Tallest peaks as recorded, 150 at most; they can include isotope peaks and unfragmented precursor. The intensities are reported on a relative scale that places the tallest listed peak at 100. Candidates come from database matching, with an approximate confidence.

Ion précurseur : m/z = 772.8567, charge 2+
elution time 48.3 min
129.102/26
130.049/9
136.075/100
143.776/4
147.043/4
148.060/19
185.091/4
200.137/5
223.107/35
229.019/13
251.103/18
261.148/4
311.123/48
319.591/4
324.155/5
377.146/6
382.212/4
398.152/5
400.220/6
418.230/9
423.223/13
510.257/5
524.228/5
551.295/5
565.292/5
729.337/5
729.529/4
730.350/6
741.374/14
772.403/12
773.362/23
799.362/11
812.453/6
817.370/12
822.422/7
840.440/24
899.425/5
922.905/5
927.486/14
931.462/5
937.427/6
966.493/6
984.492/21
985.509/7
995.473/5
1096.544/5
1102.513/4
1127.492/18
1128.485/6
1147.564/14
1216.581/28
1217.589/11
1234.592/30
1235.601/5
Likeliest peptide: KTTSPPEVSGYSYE (very high, 99%)
Modifications: none
Chemical formula: C68H101N15O26
Precursor mass error: -3.5 ppm
Matched intensity: 70%
Bond coverage: 8 of 13
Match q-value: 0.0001
From protein: Microtubule-associated protein 1B (MAP1B, P46821)
Protein's organism: Homo sapiens
Labelled peaks: {"136.075": "imm. Y", "311.123": "y2", "223.107": "int YS-CO", "1234.592": "b12", "1216.581": "b12-H2O", "840.440": "b8", "984.492": "b10", "148.060": "y1", "251.103": "int YS", "1127.492": "y10", "1147.564": "b11", "927.486": "b9", "741.374": "b7", "423.223": "int PPEV", "1217.589": "b12-H2O iso1", "418.230": "b4", "130.049": "y1-H2O", "822.422": "b8-H2O", "400.220": "b4-H2O", "966.493": "b10-H2O", "1128.485": "y10 iso1", "812.453": "a8", "324.155": "int PPE", "510.257": "int PPEVS", "1235.601": "b12 iso1", "398.152": "y3", "185.091": "int SP"}

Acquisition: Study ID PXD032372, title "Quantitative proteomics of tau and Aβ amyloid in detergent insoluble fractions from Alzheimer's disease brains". Sample origin: Homo sapiens. Sample conditions: material: frontal cortex; clinical group: Alzheimer's disease. Digestion of the proteins employed Lys-N. Spectra were recorded on Orbitrap Eclipse using HCD fragmentation.